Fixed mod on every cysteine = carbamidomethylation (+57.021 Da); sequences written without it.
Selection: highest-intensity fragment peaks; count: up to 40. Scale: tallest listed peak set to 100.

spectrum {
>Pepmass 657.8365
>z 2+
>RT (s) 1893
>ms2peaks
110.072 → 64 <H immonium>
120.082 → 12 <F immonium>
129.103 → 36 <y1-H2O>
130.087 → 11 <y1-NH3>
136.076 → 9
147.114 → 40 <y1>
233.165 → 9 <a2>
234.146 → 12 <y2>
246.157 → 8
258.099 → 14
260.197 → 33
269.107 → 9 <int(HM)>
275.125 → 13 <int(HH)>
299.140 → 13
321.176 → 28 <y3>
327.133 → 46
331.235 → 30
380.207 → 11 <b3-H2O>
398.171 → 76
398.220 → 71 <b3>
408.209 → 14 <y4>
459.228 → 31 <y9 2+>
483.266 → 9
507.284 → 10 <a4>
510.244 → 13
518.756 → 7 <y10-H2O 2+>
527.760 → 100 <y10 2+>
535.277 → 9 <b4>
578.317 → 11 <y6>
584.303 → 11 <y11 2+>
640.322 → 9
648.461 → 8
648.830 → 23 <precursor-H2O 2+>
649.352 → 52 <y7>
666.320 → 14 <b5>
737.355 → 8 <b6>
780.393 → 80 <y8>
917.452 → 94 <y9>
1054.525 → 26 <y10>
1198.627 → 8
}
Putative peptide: FLHHMAGLSSSK [high, 99%]
Modifications: none | Calculated mass: 1313.6550 Da | Share of listed intensity explained: 75% | Bond coverage: 10 of 11 | Protein: Polymerase delta-interacting protein 3 (POLDIP3, Q9BY77) | Position in protein: 207-218 | Taxon: Homo sapiens | Observed mass: 1313.658 Da

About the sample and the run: The sample comes from Homo sapiens. Fragmented by HCD.